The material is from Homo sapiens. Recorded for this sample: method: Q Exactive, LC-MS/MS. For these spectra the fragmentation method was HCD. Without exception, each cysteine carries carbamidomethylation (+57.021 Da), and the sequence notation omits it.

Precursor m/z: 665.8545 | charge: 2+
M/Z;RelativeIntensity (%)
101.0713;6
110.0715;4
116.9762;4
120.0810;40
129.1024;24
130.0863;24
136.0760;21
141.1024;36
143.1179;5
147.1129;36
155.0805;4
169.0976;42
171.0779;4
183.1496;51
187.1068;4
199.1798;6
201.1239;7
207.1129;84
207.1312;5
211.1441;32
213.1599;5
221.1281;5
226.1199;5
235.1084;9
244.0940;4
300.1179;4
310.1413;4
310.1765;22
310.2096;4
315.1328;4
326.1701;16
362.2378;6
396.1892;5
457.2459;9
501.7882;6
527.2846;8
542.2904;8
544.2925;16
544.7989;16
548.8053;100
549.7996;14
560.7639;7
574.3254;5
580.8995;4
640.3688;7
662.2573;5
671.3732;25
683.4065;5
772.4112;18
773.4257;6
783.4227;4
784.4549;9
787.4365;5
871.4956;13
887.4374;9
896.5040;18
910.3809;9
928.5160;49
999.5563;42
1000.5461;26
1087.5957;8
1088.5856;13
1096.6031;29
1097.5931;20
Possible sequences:
1. SFPAGSTLIFYK, probability 0.99
Mods: none; Molecular formula: C65H95N13O17; Precursor mass error: -1.8 ppm; Bond coverage: 9 of 11
Ions assigned: 548.8053 y10^2, 207.1129 a2, 928.5160 y8, 169.0976 internal PA, 999.5563 y9, 120.0810 F immonium, 147.1129 y1, 141.1024 internal PA-28, 1096.6031 y10, 129.1024 y1-18, 130.0863 y1-17, 310.1765 y2, 136.0760 Y immonium, 871.4956 y7, 457.2459 y3, 235.1084 b2, 784.4549 y6, 527.2846 internal PAGSTL, 683.4065 y5, 226.1199 internal PAG